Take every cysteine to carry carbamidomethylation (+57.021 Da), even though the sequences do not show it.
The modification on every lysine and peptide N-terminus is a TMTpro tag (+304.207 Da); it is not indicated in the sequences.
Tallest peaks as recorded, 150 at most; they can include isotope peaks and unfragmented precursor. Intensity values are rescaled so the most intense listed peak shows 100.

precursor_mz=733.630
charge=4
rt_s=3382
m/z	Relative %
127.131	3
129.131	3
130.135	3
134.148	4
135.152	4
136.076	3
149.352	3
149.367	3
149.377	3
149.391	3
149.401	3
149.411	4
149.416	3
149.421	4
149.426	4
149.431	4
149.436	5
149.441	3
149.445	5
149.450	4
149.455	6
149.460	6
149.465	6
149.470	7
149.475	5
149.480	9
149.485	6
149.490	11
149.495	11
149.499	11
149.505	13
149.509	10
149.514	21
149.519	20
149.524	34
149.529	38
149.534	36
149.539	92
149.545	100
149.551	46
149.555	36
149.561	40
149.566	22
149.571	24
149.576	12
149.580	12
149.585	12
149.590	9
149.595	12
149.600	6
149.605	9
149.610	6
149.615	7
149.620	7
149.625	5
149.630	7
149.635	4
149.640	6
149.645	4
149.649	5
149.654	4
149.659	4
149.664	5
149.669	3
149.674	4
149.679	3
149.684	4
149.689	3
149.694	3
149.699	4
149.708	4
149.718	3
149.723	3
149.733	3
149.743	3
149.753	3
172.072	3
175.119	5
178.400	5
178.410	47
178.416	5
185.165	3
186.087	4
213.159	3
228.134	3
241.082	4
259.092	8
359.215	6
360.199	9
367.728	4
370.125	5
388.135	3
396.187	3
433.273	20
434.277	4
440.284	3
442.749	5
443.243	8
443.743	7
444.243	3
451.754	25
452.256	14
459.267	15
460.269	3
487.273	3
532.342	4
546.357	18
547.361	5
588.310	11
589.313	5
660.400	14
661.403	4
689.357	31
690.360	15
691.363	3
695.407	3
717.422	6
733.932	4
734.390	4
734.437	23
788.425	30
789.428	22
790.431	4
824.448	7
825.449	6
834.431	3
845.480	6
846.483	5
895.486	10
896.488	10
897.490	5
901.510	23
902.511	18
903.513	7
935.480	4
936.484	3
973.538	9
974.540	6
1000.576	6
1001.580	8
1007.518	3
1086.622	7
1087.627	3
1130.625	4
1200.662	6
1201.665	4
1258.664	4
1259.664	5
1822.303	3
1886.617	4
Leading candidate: GALNGQGALNSQEEEEVIVTEVGQR
Est. probability: 0.99
Monoisotopic mass: 2930.4906 Da; Bond coverage: 17 of 24; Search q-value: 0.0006; Protein match: A-kinase anchor protein 12 (AKAP12, Q02952); Protein positions: 86-110; Taxon: Homo sapiens; Residues whose order the peaks leave open: G1-A2, G7-A8, S11-E14, G23-Q24
Peak annotations:
127.131  tag reporter
129.131  tag reporter
130.135  tag reporter
134.148  tag reporter
135.152  tag reporter
175.119  y1
360.199  y3
433.273  b2
434.277  b2 isotope
442.749  y8-NH3^2+
459.267  y4
460.269  y4 isotope
546.357  b3
547.361  b3 isotope
588.310  y5
589.313  y5 isotope
660.400  b4
661.403  b4 isotope
689.357  y6
690.360  y6 isotope
691.363  y6 2nd isotope
717.422  b5
788.425  y7
789.428  y7 isotope
790.431  y7 2nd isotope
845.480  b6
846.483  b6 isotope
901.510  y8
902.511  y8 isotope
903.513  y8 2nd isotope
973.538  b8
974.540  b8 isotope
1000.576  y9
1086.622  b9
1087.627  b9 isotope
1200.662  b10
1201.665  b10 isotope
1258.664  y11
1259.664  y11 isotope

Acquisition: Source species: Homo sapiens. Experimental condition: strain: HCT116; material: cell lysate; extract: soluble fraction after 48-58 °C heat gradient; multiplexed treatments: water control, O-acetyl-ADP-ribose, ADP-ribose, nicotinamide, NAD, AMP (1 mM each). Peptides were produced with trypsin as the protease. MS instrument: Orbitrap Fusion Lumos | fragmentation: HCD.